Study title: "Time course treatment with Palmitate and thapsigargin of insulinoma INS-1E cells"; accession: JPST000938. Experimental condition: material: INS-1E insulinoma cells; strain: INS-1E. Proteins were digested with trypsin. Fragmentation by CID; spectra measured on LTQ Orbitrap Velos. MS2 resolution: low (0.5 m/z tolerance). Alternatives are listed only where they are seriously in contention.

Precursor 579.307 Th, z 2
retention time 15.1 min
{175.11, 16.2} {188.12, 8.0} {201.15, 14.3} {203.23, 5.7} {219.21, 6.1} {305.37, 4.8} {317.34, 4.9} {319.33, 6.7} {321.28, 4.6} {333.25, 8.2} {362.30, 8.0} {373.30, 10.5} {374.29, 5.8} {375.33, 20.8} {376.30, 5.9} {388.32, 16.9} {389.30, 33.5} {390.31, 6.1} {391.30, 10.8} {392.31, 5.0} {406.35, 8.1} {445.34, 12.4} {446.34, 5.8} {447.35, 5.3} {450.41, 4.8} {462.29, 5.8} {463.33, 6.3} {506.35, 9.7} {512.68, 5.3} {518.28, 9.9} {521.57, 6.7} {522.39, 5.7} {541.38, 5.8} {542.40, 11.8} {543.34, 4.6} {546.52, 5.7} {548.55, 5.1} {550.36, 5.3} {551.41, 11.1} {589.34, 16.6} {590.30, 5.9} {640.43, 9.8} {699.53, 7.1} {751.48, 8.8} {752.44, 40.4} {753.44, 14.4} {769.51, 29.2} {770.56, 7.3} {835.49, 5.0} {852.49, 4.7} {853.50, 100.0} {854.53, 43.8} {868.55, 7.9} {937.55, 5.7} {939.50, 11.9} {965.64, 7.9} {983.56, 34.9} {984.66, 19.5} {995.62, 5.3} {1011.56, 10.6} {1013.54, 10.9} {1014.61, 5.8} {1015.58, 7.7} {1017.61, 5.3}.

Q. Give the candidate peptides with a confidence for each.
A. (itraq8)-TYAEVDR
Confidence in the match: 98%
Next best: none close

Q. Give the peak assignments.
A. 175.11 -> y1; 389.30 -> y3; 518.28 -> y4; 589.34 -> y5; 752.44 -> y6; 406.35 -> b1; 640.43 -> b3; 769.51 -> b4; 868.55 -> b5; 983.56 -> b6; 551.41 -> b2-H2O; 751.48 -> b4-H2O; 965.64 -> b6-H2O; 541.38 -> a2; 390.31 -> y3 M+1; 590.30 -> y5 M+1; 753.44 -> y6 M+1; 770.56 -> b4 M+1; 984.66 -> b6 M+1

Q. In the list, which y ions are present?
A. y1, y3, y4, y5 and y6.

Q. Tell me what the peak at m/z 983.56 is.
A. For m/z 983.56, the assignment is b6: the first 6 residues (TYAEVD), charge 1+.